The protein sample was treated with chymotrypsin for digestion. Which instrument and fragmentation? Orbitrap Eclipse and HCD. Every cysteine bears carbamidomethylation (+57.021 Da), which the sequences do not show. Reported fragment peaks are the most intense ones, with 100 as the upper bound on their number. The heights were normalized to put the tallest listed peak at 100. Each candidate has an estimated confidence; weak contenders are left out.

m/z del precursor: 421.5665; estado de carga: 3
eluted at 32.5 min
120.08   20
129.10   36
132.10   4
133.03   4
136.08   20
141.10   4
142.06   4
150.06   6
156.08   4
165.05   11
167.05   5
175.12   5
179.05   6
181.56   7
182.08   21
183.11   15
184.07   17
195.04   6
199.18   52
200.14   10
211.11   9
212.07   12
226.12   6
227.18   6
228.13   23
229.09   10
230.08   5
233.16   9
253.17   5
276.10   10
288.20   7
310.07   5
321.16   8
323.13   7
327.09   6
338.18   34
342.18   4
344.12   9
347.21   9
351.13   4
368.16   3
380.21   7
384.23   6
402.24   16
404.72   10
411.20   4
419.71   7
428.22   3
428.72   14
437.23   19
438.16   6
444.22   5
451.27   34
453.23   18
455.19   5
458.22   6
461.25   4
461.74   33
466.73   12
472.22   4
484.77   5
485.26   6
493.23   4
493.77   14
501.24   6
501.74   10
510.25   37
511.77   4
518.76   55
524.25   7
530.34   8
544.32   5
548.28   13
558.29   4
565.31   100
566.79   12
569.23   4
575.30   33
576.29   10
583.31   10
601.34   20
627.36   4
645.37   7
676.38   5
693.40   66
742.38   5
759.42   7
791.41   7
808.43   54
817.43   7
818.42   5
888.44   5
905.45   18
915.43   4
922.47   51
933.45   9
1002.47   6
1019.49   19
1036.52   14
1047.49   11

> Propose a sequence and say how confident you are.
- LLNNDKNIRY 0.99

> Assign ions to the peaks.
- y4, 565.31
- y5, 693.40
- y8++, 518.76
- y6, 808.43
- a2, 199.18
- y7, 922.47
- y8-NH3++, 510.25
- y2, 338.18
- y3, 451.27
- y7++, 461.74
- y9++, 575.30
- internal LN, 228.13
- y1, 182.08
- Y immonium, 136.08
- y8-NH3, 1019.49
- y7-NH3++, 453.23
- y7-NH3, 905.45
- y8, 1036.52
- y4-NH3, 548.28
- y9-NH3++, 566.79
- internal NN, 229.09
- y6++, 404.72
- internal LN-CO, 200.14
- y5++, 347.21
- internal NND, 344.12
- y2-NH3, 321.16
- y6-NH3, 791.41
- b2, 227.18
- y5-NH3, 676.38
- internal ND, 230.08
- internal NNDK, 472.22
- internal LNN, 342.18

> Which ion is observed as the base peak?
The ion y4 accounts for m/z 565.31: the last 4 residues (NIRY), charge 1+.

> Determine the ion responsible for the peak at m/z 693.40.
m/z 693.40 = y5; the last 5 residues (KNIRY), charge 1+.

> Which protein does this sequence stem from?
AP-1 complex subunit gamma-1 (AP1G1, O43747), residues 317 to 326.

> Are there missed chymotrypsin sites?
2, on the C-terminal side of L1 and L2.